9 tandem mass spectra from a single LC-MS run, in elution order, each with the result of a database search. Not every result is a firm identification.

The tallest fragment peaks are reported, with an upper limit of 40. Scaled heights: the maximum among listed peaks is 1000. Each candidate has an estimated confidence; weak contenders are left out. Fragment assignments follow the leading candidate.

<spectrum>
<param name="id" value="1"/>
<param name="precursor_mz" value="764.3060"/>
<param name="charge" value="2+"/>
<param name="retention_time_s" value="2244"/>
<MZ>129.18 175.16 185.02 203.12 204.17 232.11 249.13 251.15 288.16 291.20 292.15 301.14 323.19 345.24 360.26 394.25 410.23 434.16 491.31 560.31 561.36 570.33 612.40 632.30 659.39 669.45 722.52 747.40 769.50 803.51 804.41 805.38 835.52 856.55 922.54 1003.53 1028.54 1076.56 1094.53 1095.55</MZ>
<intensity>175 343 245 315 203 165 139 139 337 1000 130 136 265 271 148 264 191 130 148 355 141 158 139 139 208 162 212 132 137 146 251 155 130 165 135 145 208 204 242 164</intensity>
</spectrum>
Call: no reliable match
Measured neutral mass: 1526.597 Da

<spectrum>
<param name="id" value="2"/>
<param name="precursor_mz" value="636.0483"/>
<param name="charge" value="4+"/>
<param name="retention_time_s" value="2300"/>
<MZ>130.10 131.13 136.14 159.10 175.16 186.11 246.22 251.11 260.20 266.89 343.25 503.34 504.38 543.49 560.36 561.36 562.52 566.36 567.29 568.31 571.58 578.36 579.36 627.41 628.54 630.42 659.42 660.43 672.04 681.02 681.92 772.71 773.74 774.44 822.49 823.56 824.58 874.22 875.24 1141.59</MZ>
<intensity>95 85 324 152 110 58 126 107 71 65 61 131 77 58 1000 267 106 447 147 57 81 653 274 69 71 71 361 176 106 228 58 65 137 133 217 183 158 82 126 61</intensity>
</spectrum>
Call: unknown
Measured neutral mass: 2540.164 Da

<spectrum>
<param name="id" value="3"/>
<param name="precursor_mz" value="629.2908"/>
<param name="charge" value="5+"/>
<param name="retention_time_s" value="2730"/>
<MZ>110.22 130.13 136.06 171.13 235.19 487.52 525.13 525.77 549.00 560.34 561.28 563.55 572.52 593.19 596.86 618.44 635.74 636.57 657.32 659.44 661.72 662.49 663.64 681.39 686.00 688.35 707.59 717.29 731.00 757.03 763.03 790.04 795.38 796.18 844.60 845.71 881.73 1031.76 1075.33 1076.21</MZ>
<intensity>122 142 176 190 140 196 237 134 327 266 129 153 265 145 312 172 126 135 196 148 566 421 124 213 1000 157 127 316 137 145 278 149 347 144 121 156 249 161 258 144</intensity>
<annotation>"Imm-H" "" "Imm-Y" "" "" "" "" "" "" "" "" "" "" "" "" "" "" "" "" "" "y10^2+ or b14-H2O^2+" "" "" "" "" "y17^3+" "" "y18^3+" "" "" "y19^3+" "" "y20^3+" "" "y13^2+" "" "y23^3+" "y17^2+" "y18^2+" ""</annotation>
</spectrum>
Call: EGESPTASPHSSATDDLHHSDRYQTFLR at M+1
Est. probability: 85%
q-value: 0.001; Measured neutral mass: 3141.418 Da (M+1 peak)

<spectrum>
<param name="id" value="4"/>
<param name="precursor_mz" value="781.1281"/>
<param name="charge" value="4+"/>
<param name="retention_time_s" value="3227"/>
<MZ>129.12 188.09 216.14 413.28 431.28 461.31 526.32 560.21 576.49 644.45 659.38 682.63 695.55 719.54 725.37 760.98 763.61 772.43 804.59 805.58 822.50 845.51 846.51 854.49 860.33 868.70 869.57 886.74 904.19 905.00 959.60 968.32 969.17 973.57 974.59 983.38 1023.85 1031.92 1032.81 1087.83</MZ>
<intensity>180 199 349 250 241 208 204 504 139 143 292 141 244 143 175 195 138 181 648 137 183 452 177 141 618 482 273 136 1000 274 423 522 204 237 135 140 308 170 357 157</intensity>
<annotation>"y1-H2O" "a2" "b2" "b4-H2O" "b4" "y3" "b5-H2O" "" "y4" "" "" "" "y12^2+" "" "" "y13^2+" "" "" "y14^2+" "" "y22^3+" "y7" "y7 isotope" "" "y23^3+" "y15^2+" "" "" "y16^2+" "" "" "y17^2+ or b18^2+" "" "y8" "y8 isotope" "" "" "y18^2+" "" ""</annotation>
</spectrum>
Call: NTNTINN[Deamidated]GTQQQAQSMTTTIKPGDDWKK
Est. probability: 60%
Lower-ranked matches: NTNTIN[Deamidated]NGTQQQAQSMTTTIKPGDDWKK, 25%
Measured neutral mass: 3120.483 Da

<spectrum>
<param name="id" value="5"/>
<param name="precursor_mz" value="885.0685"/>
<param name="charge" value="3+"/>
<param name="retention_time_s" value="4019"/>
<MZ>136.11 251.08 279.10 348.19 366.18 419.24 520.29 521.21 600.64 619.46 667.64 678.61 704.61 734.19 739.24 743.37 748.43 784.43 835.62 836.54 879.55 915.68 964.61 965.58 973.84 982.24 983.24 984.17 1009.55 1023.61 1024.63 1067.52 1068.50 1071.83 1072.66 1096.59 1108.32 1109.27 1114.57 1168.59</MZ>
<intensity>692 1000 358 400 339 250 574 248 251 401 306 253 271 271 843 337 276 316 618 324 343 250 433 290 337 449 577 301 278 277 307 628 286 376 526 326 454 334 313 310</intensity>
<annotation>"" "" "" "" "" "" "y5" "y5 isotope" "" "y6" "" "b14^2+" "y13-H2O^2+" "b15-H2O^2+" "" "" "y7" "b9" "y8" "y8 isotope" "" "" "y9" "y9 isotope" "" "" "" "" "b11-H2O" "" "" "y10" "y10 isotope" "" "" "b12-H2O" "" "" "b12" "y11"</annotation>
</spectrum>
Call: VSGGSTHGTWGSLQETCESEVSGTQK at M+1
Est. probability: 90%
Measured neutral mass: 2652.184 Da (M+1 peak)

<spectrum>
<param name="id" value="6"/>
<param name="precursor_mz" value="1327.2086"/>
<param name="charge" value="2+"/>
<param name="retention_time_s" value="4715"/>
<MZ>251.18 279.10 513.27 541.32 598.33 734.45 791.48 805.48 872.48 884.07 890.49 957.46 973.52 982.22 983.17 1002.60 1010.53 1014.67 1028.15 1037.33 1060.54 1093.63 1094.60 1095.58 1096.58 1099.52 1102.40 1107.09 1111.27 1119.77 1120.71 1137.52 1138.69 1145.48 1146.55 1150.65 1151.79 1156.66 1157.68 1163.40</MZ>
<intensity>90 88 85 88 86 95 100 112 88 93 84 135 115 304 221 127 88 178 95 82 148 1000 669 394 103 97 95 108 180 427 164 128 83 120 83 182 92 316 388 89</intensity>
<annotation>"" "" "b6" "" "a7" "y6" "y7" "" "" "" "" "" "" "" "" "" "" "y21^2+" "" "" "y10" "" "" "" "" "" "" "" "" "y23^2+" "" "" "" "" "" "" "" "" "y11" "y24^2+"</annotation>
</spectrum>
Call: AIGSSPLGSGEGLLGLSPGPN[Deamidated]GHSHLLK
Est. probability: 50%
Lower-ranked matches: AIGSSPLGSGEGLLGLSPGPNGHSHLLK at M+1, 40%
Measured neutral mass: 2652.403 Da

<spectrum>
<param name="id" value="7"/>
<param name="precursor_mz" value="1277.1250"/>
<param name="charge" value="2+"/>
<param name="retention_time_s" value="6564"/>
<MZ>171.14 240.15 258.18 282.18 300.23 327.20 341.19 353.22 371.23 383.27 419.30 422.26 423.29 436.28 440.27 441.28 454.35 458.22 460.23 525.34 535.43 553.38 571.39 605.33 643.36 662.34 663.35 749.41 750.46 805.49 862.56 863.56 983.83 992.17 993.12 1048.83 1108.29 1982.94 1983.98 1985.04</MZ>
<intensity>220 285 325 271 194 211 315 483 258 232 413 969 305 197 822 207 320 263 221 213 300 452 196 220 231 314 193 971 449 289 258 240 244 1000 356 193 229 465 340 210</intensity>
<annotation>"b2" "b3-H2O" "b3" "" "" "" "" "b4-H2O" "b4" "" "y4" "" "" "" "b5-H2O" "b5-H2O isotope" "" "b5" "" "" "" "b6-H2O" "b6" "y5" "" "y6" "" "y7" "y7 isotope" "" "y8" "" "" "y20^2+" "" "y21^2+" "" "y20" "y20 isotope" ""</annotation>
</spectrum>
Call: VASISLPTSCASAGTQ[+0.9840]CLISGWGNTK
Est. probability: 65%
Measured neutral mass: 2552.235 Da

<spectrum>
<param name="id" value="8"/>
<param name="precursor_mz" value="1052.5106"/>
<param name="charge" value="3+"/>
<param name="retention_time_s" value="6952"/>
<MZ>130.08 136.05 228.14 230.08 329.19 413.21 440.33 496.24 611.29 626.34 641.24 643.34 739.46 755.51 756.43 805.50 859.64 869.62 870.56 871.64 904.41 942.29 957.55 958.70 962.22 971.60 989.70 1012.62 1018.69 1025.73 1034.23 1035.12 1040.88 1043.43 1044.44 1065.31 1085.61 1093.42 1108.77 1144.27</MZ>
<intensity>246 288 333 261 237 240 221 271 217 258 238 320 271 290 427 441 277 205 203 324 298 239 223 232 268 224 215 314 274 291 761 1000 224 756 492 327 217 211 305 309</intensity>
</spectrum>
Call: not identified
Measured neutral mass: 3154.510 Da

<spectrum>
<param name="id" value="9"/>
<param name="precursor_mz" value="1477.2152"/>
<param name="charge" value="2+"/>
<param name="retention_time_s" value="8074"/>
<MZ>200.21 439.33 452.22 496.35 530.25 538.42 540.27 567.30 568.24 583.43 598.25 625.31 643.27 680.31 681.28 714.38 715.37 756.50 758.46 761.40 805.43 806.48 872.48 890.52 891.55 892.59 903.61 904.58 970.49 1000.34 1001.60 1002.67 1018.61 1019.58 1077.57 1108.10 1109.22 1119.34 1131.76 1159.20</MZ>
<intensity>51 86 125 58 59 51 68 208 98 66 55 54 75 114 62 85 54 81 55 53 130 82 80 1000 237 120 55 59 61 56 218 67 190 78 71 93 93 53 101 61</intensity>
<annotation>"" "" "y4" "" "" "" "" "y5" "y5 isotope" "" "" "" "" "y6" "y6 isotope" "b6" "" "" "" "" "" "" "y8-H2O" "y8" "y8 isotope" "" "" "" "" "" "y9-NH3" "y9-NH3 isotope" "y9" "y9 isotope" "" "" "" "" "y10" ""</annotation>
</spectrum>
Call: LLEETQLDM[+15.9949]NEFDNLLQPIIDTCTK at M+1
Est. probability: 90%
Measured neutral mass: 2952.416 Da (M+1 peak)

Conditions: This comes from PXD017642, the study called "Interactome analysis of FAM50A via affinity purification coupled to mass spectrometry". Organism(s): Homo sapiens. Sample details: strain: HEK-293T/17; material: cells, whole-cell extract; extract: streptavidin affinity purification, on-bead tryptic digest. Protease for the digest: trypsin. Which instrument and fragmentation? Orbitrap Fusion and HCD. MS2 resolution: low (0.5 m/z tolerance).